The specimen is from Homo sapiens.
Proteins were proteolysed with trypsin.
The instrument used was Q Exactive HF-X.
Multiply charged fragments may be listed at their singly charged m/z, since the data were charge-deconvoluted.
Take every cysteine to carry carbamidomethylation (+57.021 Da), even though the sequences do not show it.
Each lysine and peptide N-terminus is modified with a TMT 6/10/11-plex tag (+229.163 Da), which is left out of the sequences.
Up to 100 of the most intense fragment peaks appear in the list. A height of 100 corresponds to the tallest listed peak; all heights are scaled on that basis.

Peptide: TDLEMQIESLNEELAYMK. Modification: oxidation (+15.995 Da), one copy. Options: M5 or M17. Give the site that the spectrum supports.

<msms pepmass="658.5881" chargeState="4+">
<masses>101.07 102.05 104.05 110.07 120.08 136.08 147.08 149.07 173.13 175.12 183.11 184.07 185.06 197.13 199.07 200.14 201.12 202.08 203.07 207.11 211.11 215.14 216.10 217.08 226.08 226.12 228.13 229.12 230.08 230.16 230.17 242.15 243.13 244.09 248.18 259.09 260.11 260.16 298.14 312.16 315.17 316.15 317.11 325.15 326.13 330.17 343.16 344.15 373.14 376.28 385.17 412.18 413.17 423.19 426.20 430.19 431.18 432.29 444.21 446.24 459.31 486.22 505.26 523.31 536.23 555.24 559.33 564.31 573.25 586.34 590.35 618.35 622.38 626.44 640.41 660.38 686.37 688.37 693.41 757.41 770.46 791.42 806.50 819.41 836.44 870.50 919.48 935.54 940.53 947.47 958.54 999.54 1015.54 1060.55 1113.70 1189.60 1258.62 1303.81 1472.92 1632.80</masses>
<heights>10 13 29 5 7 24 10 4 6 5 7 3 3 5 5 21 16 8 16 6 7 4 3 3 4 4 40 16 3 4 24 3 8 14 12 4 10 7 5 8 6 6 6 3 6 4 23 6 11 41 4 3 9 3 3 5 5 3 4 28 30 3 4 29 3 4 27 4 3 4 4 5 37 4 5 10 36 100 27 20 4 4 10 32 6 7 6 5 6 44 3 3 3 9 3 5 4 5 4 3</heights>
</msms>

y3+ at 686.37, b5+ at 819.41 and b6+ at 947.47 will fit M17 but will not fit M5. The modification sits at M17, so the peptide is TDLEMQIESLNEELAYM[+15.9949]K.

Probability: 0.99
Peaks accounted for:
mz,ion
101.07,Q immonium
102.05,E immonium
104.05,M immonium
136.08,Y immonium
173.13,internal SL-CO
183.11,internal SL-H2O
199.07,internal ES-H2O
200.14,internal LN-CO
201.12,internal SL
215.14,internal LE-CO
216.10,internal NE-CO
217.08,internal ES
226.08,internal NE-H2O
228.13,internal LN
229.12,internal DL
230.17,whole tag
242.15,internal QI
243.13,internal LE
244.09,internal NE
259.09,internal EE
260.11,internal MQ
312.16,internal IES-H2O
315.17,internal SLN
330.17,internal IES
373.14,internal NEE
376.28,y1+
444.21,internal ESLN
446.24,b2+
459.31,y2-CH4SO+
486.22,internal LNEE
523.31,y2+
559.33,b3+
622.38,y3-CH4SO+
660.38,a4+
686.37,y3+
688.37,b4+
693.41,y4-CH4SO+
757.41,y4+
791.42,a5+
806.50,y5-CH4SO+
819.41,b5+
870.50,y5+
919.48,a6+
935.54,y6-CH4SO+
947.47,b6+
999.54,y6+
1060.55,b7+
1189.60,b8+
1258.62,b9-H2O+
1632.80,b12+